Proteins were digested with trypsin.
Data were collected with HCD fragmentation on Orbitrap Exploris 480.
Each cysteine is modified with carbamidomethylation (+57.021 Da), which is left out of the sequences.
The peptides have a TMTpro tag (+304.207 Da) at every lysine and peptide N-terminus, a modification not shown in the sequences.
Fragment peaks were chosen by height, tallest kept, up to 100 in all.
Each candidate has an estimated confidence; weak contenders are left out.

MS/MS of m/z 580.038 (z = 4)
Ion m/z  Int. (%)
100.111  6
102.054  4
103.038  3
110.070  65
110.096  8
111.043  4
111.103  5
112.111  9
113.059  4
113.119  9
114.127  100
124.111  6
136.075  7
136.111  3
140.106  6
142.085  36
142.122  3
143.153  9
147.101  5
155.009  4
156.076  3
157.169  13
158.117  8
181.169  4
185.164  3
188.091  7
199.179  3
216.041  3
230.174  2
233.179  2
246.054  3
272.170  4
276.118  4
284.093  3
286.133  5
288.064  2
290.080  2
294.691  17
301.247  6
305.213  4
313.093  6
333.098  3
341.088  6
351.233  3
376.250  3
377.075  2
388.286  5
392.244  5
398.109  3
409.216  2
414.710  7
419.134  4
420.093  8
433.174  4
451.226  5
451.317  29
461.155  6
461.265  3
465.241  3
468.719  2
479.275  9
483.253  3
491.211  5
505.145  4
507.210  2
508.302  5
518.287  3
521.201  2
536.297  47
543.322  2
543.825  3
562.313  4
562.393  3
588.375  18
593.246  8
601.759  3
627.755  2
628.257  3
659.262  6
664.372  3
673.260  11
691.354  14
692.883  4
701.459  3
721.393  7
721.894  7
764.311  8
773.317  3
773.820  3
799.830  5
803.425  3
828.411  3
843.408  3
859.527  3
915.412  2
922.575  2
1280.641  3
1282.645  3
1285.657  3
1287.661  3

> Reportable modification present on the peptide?
Yes, namely phosphorylation on Y6.

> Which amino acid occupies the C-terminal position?
It is lysine (K).

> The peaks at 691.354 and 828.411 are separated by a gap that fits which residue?
The match is histidine (H): gap 137.057, residue mass 137.059.

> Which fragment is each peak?
immonium E 102.054
immonium H 110.070
immonium Y 136.075
immonium Y(ph) 216.041
y2^2 294.691
cleaved tag 305.213
y3^2 351.233
b1 376.250
SALH internal 409.216
b5^2 414.710
y1 451.317
b3 562.313
y2 588.375
b7^2 593.246
b8^2 673.260
b4 691.354
y3 701.459
b10-18^2 764.311
b10^2 773.317
b10^2 13C 773.820
b11-18^2 799.830
b5 828.411
y5 859.527

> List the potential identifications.
AGEEHY[Phospho]NCISALHK [firm, 99%]

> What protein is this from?
ATPase WRNIP1 (WRNIP1, Q96S55), residues 495 to 508.

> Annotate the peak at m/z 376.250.
The ion at m/z 376.250 is b1, corresponding to the first residue (A), charge 1+.